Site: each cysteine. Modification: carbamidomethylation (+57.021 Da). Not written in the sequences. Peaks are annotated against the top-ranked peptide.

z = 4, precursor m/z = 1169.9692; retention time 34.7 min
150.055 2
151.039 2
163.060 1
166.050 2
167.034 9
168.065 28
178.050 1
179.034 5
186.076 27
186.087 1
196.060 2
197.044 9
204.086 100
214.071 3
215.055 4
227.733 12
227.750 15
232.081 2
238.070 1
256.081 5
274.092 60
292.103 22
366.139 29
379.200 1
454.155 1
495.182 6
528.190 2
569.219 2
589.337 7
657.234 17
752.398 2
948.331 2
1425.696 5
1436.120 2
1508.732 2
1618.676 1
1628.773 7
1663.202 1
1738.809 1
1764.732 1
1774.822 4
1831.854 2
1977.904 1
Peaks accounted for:
379.200: y3
589.337: y5
752.398: y6
168.065: HexNAc-2H2O
186.076: HexNAc-H2O
204.086: HexNAc
274.092: NeuAc-H2O
292.103: NeuAc
366.139: HexHexNAc
528.190: Hex2HexNAc
657.234: HexHexNAcNeuAc
1425.696: Y0
1628.773: Y1
1774.822: Y1+Fuc
1831.854: Y2
1977.904: Y2+Fuc
Likeliest peptide: N[Glycan:HexNAc7Hex5Fuc1NeuAc3]ESLETYPLTMK, fairly confident
Mods: an N-glycan of composition HexNAc7Hex5Fuc1NeuAc3 on N1; Formula: C187H302N24O110S; Calculated mass: 4675.8496 Da; Matched intensity: 77%; Bonds covered: 3 of 11; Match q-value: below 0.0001; Order not shown by the fragments: N1-T6, P8-L9, T10-K12

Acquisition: The enzyme used for digestion was trypsin. MS/MS fragmentation: HCD.